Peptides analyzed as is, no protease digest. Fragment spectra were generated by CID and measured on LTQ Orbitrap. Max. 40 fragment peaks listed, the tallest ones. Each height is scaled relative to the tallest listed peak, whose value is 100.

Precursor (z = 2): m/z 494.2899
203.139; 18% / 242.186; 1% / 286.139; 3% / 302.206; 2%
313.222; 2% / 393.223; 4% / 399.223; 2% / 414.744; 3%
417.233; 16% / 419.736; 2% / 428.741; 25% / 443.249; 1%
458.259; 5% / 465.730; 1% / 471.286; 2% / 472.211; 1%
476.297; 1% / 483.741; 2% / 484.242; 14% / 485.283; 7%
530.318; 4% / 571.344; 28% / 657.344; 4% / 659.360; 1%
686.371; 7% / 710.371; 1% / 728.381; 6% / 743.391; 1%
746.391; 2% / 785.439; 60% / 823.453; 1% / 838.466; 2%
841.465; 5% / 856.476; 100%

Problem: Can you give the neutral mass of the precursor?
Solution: In daltons, 986.565, from (m/z − 1.00728) × 2.

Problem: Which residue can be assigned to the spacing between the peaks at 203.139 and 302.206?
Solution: A gap of 99.067 fits valine (V), residue mass 99.068.

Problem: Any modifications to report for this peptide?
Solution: Modifications to report: none.

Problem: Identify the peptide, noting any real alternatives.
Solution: KLSEIDVAL [confident]

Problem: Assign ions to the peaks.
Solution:
203.14  y2
242.19  b2
286.14  internal DVA
302.21  y3
393.22  b7²⁺
399.22  y4-H2O
417.23  y4
419.74  b8-H2O²⁺
428.74  b8²⁺
443.25  internal LSEI
458.26  b4
485.28  precursor-H2O²⁺
530.32  y5
571.34  b5
659.36  y6
686.37  b6
728.38  y7-H2O
746.39  y7
785.44  b7
838.47  b8-H2O
841.47  y8-H2O
856.48  b8

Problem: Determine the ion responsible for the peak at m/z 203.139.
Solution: What appears at m/z 203.139 is y2, namely the last 2 residues (AL), charge 1+.

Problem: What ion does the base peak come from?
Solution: Ion b8 is the peak at m/z 856.476: the first 8 residues (KLSEIDVA), charge 1+.